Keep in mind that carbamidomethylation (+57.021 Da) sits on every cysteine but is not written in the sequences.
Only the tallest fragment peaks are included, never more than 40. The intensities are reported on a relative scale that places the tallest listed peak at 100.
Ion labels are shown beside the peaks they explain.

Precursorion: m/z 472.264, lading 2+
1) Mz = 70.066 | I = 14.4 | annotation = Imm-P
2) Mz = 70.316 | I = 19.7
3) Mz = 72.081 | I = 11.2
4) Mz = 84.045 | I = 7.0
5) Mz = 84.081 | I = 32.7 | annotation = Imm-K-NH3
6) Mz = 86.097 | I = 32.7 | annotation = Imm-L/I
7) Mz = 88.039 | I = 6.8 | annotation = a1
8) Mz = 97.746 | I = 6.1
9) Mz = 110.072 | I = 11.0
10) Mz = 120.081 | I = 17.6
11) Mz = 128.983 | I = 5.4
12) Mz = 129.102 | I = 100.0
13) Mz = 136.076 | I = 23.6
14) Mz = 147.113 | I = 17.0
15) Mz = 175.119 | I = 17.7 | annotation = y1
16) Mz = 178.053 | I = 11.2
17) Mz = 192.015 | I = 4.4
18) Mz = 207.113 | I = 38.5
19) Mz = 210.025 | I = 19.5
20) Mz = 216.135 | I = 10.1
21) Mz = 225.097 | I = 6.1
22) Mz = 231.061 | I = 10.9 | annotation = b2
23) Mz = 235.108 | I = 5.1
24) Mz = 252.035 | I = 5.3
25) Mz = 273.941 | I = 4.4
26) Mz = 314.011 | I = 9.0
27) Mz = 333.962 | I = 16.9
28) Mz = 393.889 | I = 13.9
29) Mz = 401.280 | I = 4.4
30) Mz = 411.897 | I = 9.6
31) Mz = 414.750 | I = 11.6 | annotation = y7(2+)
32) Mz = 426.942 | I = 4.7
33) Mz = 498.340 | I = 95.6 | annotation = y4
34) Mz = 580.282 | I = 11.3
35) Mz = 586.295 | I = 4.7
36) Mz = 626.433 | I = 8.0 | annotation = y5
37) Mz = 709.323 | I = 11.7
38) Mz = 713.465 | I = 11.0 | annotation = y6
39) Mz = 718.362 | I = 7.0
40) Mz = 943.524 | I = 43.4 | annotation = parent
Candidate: DDSKPILR (almost certain, 99%)
Molecular formula: C40H70N12O14
Calculated monoisotopic mass: 942.5134 Da
Share of listed intensity explained: 41%
Bond coverage: 5 of 7
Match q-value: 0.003
Observed mass: 942.513 Da
Stretches of unproven order: P5-L7

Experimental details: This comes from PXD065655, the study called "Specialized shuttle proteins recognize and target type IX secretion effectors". Derived from Flavobacterium johnsoniae. Conditions of this sample: strain: CJ1827 (streptomycin-resistant derivative of ATCC 17061); material: cell lysate; medium: Casitone Yeast Extract (CYE); extract: anti-GFP co-immunoprecipitation after DSSO cross-linking. Digestion of the proteins employed trypsin. Acquired on Q Exactive Plus. The software merged each recognised isotope cluster into one peak at charge 1.